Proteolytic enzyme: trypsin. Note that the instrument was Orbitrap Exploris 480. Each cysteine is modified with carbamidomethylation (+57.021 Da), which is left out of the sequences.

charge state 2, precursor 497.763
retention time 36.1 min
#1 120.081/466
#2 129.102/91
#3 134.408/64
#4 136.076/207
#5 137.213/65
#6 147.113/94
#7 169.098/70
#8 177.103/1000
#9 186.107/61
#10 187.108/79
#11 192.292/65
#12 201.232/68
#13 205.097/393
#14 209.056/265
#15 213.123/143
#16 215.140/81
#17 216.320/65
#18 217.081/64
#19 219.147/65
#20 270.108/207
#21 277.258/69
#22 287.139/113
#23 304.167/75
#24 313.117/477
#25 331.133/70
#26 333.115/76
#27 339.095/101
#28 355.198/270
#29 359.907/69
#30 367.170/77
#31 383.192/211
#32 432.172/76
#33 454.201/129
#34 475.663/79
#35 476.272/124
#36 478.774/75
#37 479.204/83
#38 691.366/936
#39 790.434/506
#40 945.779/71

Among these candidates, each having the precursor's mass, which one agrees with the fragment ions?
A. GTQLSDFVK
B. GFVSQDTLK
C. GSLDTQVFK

The answer is GFVSQDTLK, option B. b and y ions that find a matching peak: 2 for A, 6 for B and 1 for C.

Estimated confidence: 0.95
Assignments: 120.081 immonium F | 129.102 y1-H2O | 147.113 y1 | 169.098 int VS-H2O | 177.103 a2 | 187.108 int VS | 205.097 b2 | 215.140 int TL | 217.081 int DT | 304.167 b3 | 432.172 int SQDT | 476.272 y4 | 691.366 y6 | 790.434 y7